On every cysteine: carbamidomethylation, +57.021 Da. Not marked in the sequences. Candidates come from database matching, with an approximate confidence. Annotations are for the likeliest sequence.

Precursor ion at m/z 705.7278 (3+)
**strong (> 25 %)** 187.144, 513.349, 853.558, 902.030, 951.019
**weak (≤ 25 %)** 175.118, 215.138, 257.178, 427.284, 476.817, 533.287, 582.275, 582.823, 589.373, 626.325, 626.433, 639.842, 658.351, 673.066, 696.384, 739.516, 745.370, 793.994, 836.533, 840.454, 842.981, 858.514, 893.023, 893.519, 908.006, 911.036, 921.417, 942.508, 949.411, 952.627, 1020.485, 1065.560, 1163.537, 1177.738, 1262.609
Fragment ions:
175.118,y(1) +R
513.349,y(4) +PIK
257.178,y(4)++
626.433,y(5) +L
739.516,y(6) +L
853.558,y(7) +N
427.284,y(7)++
952.627,y(8) +V
476.817,y(8)++
1177.738,y(10) +PQ
589.373,y(10)++
842.981,y(14)++
951.019,y(16)++ +SE
215.138,b(2) +TI
658.351,b(6)
1163.537,b(10)
582.275,b(10)++
1262.609,b(11) +V
745.370,b(13)++ +NL
836.533,y(7)-NH3
793.994,y(14)-H3PO4++
858.514,y(15)-H3PO4++
902.030,y(16)-H3PO4++
942.508,y(16)-NH3++
840.454,b(8)-H3PO4
1065.560,b(10)-H3PO4
533.287,b(10)-H3PO4++
582.823,b(11)-H3PO4++
639.842,b(12)-H3PO4++
696.384,b(13)-H3PO4++
187.144,a(2)
673.066,precursor-H3PO4+++
Likeliest peptide: TISEARLS(+79.97)PQVNLLPIKR
Conf.: near certain
Modified residues: phosphorylation on S8
Molecular formula: C90H160N27O29P
Precursor error: +0.1 ppm
Explained intensity: 92%
Backbone bonds with an ion: 10 of 17
Order not shown by the fragments: T1-I2, S3-E4, A5-R6, L7-S8, P9-Q10, P15-K17

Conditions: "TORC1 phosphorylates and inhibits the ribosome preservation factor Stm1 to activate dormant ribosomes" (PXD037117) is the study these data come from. Species listed for the study: Saccharomyces cerevisiae and Homo sapiens. Note that the instrument was Orbitrap Fusion Lumos.